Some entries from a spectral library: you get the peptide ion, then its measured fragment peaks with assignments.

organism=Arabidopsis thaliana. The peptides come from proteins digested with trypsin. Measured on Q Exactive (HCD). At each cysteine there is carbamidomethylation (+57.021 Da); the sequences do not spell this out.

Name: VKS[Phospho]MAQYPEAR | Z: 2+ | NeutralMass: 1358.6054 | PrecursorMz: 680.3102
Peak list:
m/z: 152.057 | I: 0.02
m/z: 159.113 | I: 0.07
m/z: 175.119 | I: 0.08 | id: y1
m/z: 183.149 | I: 0.04
m/z: 187.108 | I: 0.02
m/z: 198.124 | I: 0.03
m/z: 204.134 | I: 0.04
m/z: 210.160 | I: 0.05 | id: b2-H2O
m/z: 211.144 | I: 0.03 | id: b2-NH3
m/z: 228.171 | I: 0.38 | id: b2
m/z: 246.156 | I: 0.18 | id: y2
m/z: 272.172 | I: 0.02
m/z: 297.192 | I: 0.11 | id: b3-H3PO4
m/z: 351.169 | I: 0.02
m/z: 357.159 | I: 0.03
m/z: 369.224 | I: 0.09
m/z: 428.232 | I: 0.04 | id: b4-H3PO4
m/z: 437.729 | I: 0.04
m/z: 455.226 | I: 0.03 | id: y4-NH3
m/z: 472.251 | I: 0.30 | id: y4
m/z: 499.271 | I: 0.04 | id: b5-H3PO4
m/z: 506.697 | I: 0.05
m/z: 517.249 | I: 0.03
m/z: 517.749 | I: 0.03
m/z: 529.252 | I: 0.03
m/z: 532.776 | I: 0.10
m/z: 535.298 | I: 0.06
m/z: 538.696 | I: 0.07
m/z: 541.782 | I: 0.05
m/z: 566.239 | I: 0.05
m/z: 566.740 | I: 0.08
m/z: 581.766 | I: 0.23
m/z: 582.282 | I: 0.09
m/z: 590.773 | I: 0.05
m/z: 595.785 | I: 0.04
m/z: 599.285 | I: 0.05
m/z: 599.741 | I: 0.08
m/z: 622.813 | I: 0.03
m/z: 627.229 | I: 0.07
m/z: 627.327 | I: 0.05 | id: b6-H3PO4
m/z: 630.753 | I: 0.42
m/z: 631.323 | I: 1.00 | id: precursor-H3PO4 2+
m/z: 631.747 | I: 0.36
m/z: 633.275 | I: 0.03
m/z: 634.277 | I: 0.04
m/z: 635.315 | I: 0.21 | id: y5
m/z: 640.829 | I: 0.03
m/z: 671.798 | I: 0.03 | id: precursor-NH3 2+
m/z: 725.306 | I: 0.03 | id: b6
m/z: 745.299 | I: 0.04
m/z: 763.374 | I: 0.18 | id: y6
m/z: 790.392 | I: 0.08 | id: b7-H3PO4
m/z: 794.306 | I: 0.02
m/z: 834.410 | I: 0.21 | id: y7
m/z: 860.323 | I: 0.05
m/z: 888.369 | I: 0.06 | id: b7
m/z: 892.281 | I: 0.03
m/z: 965.451 | I: 0.25 | id: y8
m/z: 1016.487 | I: 0.03 | id: b9-H3PO4
m/z: 1034.472 | I: 0.78 | id: y9-H3PO4
m/z: 1052.484 | I: 0.07
m/z: 1114.456 | I: 0.03 | id: b9
m/z: 1132.449 | I: 0.23 | id: y9
m/z: 1174.363 | I: 0.02
Assignment confidence: 0.99

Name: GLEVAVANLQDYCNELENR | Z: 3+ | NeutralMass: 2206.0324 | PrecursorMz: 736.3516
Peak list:
m/z: 160.957 | I: 0.08
m/z: 171.113 | I: 0.38 | id: b2
m/z: 173.128 | I: 0.18
m/z: 175.119 | I: 0.16 | id: y1
m/z: 177.112 | I: 0.10
m/z: 185.130 | I: 0.08
m/z: 186.087 | I: 0.12
m/z: 201.106 | I: 0.11
m/z: 201.123 | I: 0.43
m/z: 216.168 | I: 0.10
m/z: 226.239 | I: 0.45
m/z: 226.254 | I: 0.94
m/z: 233.165 | I: 0.10
m/z: 289.162 | I: 0.19 | id: y2
m/z: 298.806 | I: 0.09
m/z: 300.155 | I: 0.27 | id: b3
m/z: 311.174 | I: 0.08
m/z: 360.707 | I: 0.11
m/z: 374.937 | I: 0.08
m/z: 382.234 | I: 0.08
m/z: 399.224 | I: 0.14 | id: b4
m/z: 452.252 | I: 0.09 | id: b5-H2O
m/z: 470.263 | I: 0.12 | id: b5
m/z: 531.290 | I: 0.14 | id: y4
m/z: 559.279 | I: 0.10
m/z: 569.331 | I: 0.20 | id: b6
m/z: 631.995 | I: 0.14
m/z: 632.327 | I: 0.21
m/z: 639.321 | I: 0.10
m/z: 686.304 | I: 0.19
m/z: 687.339 | I: 0.13
m/z: 698.035 | I: 0.13
m/z: 704.033 | I: 0.12
m/z: 708.703 | I: 0.11
m/z: 715.355 | I: 0.10
m/z: 719.407 | I: 1.00
m/z: 721.342 | I: 0.20
m/z: 727.326 | I: 0.18 | id: y11 2+
m/z: 730.361 | I: 0.24
m/z: 733.117 | I: 0.10
m/z: 774.376 | I: 0.29 | id: y6
m/z: 784.362 | I: 0.09
m/z: 785.353 | I: 0.10
m/z: 786.381 | I: 0.12
m/z: 818.479 | I: 0.15
m/z: 820.424 | I: 0.10
m/z: 830.411 | I: 0.11
m/z: 833.435 | I: 0.31
m/z: 861.918 | I: 0.10
m/z: 890.387 | I: 0.11
m/z: 919.536 | I: 0.11
m/z: 934.406 | I: 0.21 | id: y7
m/z: 947.486 | I: 0.26
m/z: 997.011 | I: 0.10
m/z: 1049.375 | I: 0.10
m/z: 1145.188 | I: 0.14
m/z: 1172.068 | I: 0.11
m/z: 1212.497 | I: 0.31 | id: y9
m/z: 1295.609 | I: 0.09
m/z: 1340.559 | I: 0.18 | id: y10
m/z: 1518.898 | I: 0.10
Assignment confidence: 0.99

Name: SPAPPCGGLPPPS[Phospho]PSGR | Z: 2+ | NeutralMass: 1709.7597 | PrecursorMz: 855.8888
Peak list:
m/z: 157.097 | I: 0.06 | id: a2
m/z: 169.097 | I: 0.03 | id: internal-PA
m/z: 175.119 | I: 0.02 | id: y1
m/z: 185.092 | I: 0.07 | id: b2
m/z: 226.248 | I: 0.04
m/z: 232.141 | I: 0.03 | id: y2
m/z: 238.119 | I: 0.08 | id: b3-H2O
m/z: 256.129 | I: 0.08 | id: b3
m/z: 353.182 | I: 0.06 | id: b4
m/z: 355.144 | I: 0.02 | id: internal-PPC
m/z: 388.706 | I: 0.01 | id: y8-H3PO4 2+
m/z: 416.225 | I: 0.24 | id: y4
m/z: 469.185 | I: 0.01 | id: internal-PPCGG
m/z: 485.214 | I: 0.02
m/z: 554.276 | I: 0.04
m/z: 582.265 | I: 0.13
m/z: 610.267 | I: 0.02 | id: b6
m/z: 625.311 | I: 0.01
m/z: 630.812 | I: 0.03 | id: y13-H3PO4 2+
m/z: 653.307 | I: 0.06
m/z: 667.288 | I: 0.02 | id: b7
m/z: 669.302 | I: 0.02
m/z: 670.335 | I: 0.02
m/z: 679.338 | I: 1.00 | id: y14-H3PO4 2+
m/z: 680.277 | I: 0.04 | id: y6
m/z: 688.344 | I: 0.04
m/z: 714.857 | I: 0.06 | id: y15-H3PO4 2+
m/z: 719.319 | I: 0.02 | id: y14-H2O 2+
m/z: 724.307 | I: 0.03 | id: b8
m/z: 728.326 | I: 0.66 | id: y14 2+
m/z: 750.359 | I: 0.01
m/z: 759.389 | I: 0.01
m/z: 763.842 | I: 0.07 | id: y15 2+
m/z: 776.405 | I: 0.38 | id: y8-H3PO4
m/z: 777.327 | I: 0.06 | id: y7
m/z: 789.684 | I: 0.01
m/z: 794.414 | I: 0.02
m/z: 797.893 | I: 0.02
m/z: 806.377 | I: 0.01
m/z: 806.899 | I: 0.77 | id: precursor-H3PO4 2+
m/z: 809.397 | I: 0.05 | id: a9
m/z: 812.374 | I: 0.01 | id: y16 2+
m/z: 815.904 | I: 0.02
m/z: 819.380 | I: 0.03 | id: b9-H2O
m/z: 837.392 | I: 0.43 | id: b9
m/z: 846.882 | I: 0.03 | id: precursor-H2O 2+
m/z: 874.382 | I: 0.44 | id: y8
m/z: 889.489 | I: 0.01 | id: y9-H3PO4
m/z: 913.442 | I: 0.01
m/z: 934.445 | I: 0.05 | id: b10
m/z: 942.449 | I: 0.04
m/z: 946.506 | I: 0.02 | id: y10-H3PO4
m/z: 1003.531 | I: 0.03 | id: y11-H3PO4
m/z: 1031.499 | I: 0.02 | id: b11
m/z: 1044.489 | I: 0.02 | id: y10
m/z: 1101.508 | I: 0.03 | id: y11
m/z: 1163.562 | I: 0.02 | id: y12-H3PO4
m/z: 1197.572 | I: 0.06 | id: b13-H3PO4
m/z: 1260.615 | I: 0.11 | id: y13-H3PO4
m/z: 1357.669 | I: 0.05 | id: y14-H3PO4
m/z: 1358.588 | I: 0.08 | id: y13
m/z: 1428.707 | I: 0.03 | id: y15-H3PO4
m/z: 1455.644 | I: 0.04 | id: y14
m/z: 1526.687 | I: 0.02 | id: y15
Assignment confidence: 0.99

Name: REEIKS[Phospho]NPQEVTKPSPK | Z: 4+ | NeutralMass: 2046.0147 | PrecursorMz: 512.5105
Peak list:
m/z: 171.113 | I: 0.06
m/z: 175.119 | I: 0.06
m/z: 187.072 | I: 0.05
m/z: 226.155 | I: 0.04 | id: y2-H2O
m/z: 226.238 | I: 0.16
m/z: 226.254 | I: 0.33
m/z: 244.165 | I: 0.13 | id: y2
m/z: 354.195 | I: 0.07
m/z: 363.201 | I: 0.05 | id: b6-H3PO4 2+
m/z: 378.735 | I: 0.05 | id: y7 2+
m/z: 410.239 | I: 0.07 | id: y4-H2O
m/z: 415.193 | I: 0.19 | id: b3
m/z: 419.196 | I: 0.05
m/z: 420.222 | I: 0.17 | id: b7-H3PO4 2+
m/z: 428.251 | I: 0.21 | id: y4
m/z: 469.211 | I: 0.05 | id: b7 2+
m/z: 477.262 | I: 0.08
m/z: 479.266 | I: 0.04
m/z: 479.599 | I: 0.05
m/z: 480.227 | I: 0.05
m/z: 483.512 | I: 0.08
m/z: 483.762 | I: 0.08
m/z: 484.012 | I: 0.11
m/z: 488.017 | I: 0.85 | id: precursor-H3PO4 4+
m/z: 488.267 | I: 1.00 | id: precursor-H3PO4 4+ 13C
m/z: 492.770 | I: 0.08
m/z: 501.933 | I: 0.04
m/z: 505.919 | I: 0.04
m/z: 508.255 | I: 0.15 | id: precursor-NH3 4+
m/z: 508.507 | I: 0.18 | id: precursor-NH3 4+ 13C
m/z: 524.265 | I: 0.04
m/z: 526.249 | I: 0.05
m/z: 528.276 | I: 0.15 | id: b4
m/z: 532.778 | I: 0.08 | id: b9-H3PO4 2+
m/z: 544.948 | I: 0.09 | id: y14 3+
m/z: 545.293 | I: 0.05
m/z: 545.616 | I: 0.06
m/z: 547.305 | I: 0.04 | id: y10-NH3 2+
m/z: 555.812 | I: 0.19 | id: y10 2+
m/z: 588.790 | I: 0.06
m/z: 589.284 | I: 0.04
m/z: 597.299 | I: 0.15 | id: b10-H3PO4 2+
m/z: 601.960 | I: 0.07 | id: b15 3+
m/z: 602.296 | I: 0.09 | id: b15 3+ 13C
m/z: 607.655 | I: 0.06
m/z: 612.835 | I: 0.04 | id: y11 2+
m/z: 613.336 | I: 0.05 | id: y11 2+ 13C
m/z: 633.345 | I: 0.05
m/z: 633.842 | I: 0.09
m/z: 638.824 | I: 0.05
m/z: 640.312 | I: 0.07
m/z: 646.286 | I: 0.08 | id: b10 2+
m/z: 647.345 | I: 0.14 | id: y12-H3PO4 2+
m/z: 656.373 | I: 0.13 | id: b5
m/z: 657.391 | I: 0.19 | id: y6
m/z: 669.361 | I: 0.06
m/z: 682.328 | I: 0.04
m/z: 682.828 | I: 0.05
m/z: 690.318 | I: 0.10
m/z: 696.328 | I: 0.06 | id: y12 2+
m/z: 697.353 | I: 0.04 | id: b12-H3PO4 2+
m/z: 756.467 | I: 0.06 | id: y7
m/z: 837.384 | I: 0.05
m/z: 885.506 | I: 0.08 | id: y8
Assignment confidence: 0.99

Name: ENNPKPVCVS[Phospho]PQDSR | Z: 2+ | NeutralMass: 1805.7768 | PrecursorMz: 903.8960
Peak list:
m/z: 152.057 | I: 0.11
m/z: 175.119 | I: 0.03 | id: y1
m/z: 226.082 | I: 0.03 | id: b2-H2O
m/z: 226.155 | I: 0.25 | id: internal-PK
m/z: 226.244 | I: 0.06
m/z: 236.140 | I: 0.02
m/z: 244.092 | I: 0.03 | id: b2
m/z: 262.151 | I: 0.22 | id: y2
m/z: 264.134 | I: 0.02
m/z: 306.048 | I: 0.04
m/z: 312.049 | I: 0.06
m/z: 330.060 | I: 0.05
m/z: 340.125 | I: 0.03 | id: b3-H2O
m/z: 340.198 | I: 0.03 | id: internal-NPK
m/z: 358.135 | I: 0.03 | id: b3
m/z: 377.178 | I: 0.03 | id: y3
m/z: 416.251 | I: 0.04
m/z: 498.772 | I: 0.02
m/z: 548.248 | I: 0.04
m/z: 563.768 | I: 0.03 | id: y10-H3PO4 2+
m/z: 566.257 | I: 0.03 | id: b5-NH3
m/z: 602.290 | I: 0.21 | id: y5
m/z: 642.346 | I: 0.04
m/z: 671.312 | I: 0.02 | id: y6-H3PO4
m/z: 676.343 | I: 0.09 | id: y12-H3PO4 2+
m/z: 725.332 | I: 0.09 | id: y12 2+
m/z: 766.655 | I: 0.03
m/z: 769.285 | I: 0.03 | id: y6
m/z: 771.390 | I: 0.03
m/z: 782.356 | I: 0.03 | id: y13 2+
m/z: 808.943 | I: 0.02
m/z: 815.648 | I: 0.02
m/z: 837.394 | I: 0.02
m/z: 839.379 | I: 0.02 | id: y14 2+
m/z: 841.264 | I: 0.08
m/z: 841.599 | I: 0.07
m/z: 841.930 | I: 0.03
m/z: 845.902 | I: 0.27
m/z: 854.397 | I: 0.03
m/z: 854.908 | I: 1.00 | id: precursor-H3PO4 2+
m/z: 863.914 | I: 0.05
m/z: 864.617 | I: 0.02
m/z: 870.621 | I: 0.05
m/z: 870.954 | I: 0.04
m/z: 871.288 | I: 0.02
m/z: 873.925 | I: 0.05
m/z: 874.262 | I: 0.02
m/z: 885.887 | I: 0.02
m/z: 886.381 | I: 0.04
m/z: 894.890 | I: 0.89 | id: precursor-H2O 2+
m/z: 930.413 | I: 0.03 | id: y8-H3PO4
m/z: 963.394 | I: 0.03
m/z: 1005.422 | I: 0.02
m/z: 1034.515 | I: 0.05
m/z: 1089.517 | I: 0.02
m/z: 1107.526 | I: 0.08 | id: b10-H3PO4
m/z: 1126.531 | I: 0.28 | id: y10-H3PO4
m/z: 1144.545 | I: 0.03
m/z: 1224.509 | I: 0.19 | id: y10
m/z: 1351.678 | I: 0.03 | id: y12-H3PO4
m/z: 1447.666 | I: 0.05 | id: b13-H3PO4
m/z: 1449.661 | I: 0.02 | id: y12
m/z: 1527.640 | I: 0.03 | id: b13-H2O
m/z: 1545.639 | I: 0.03 | id: b13
Assignment confidence: 0.99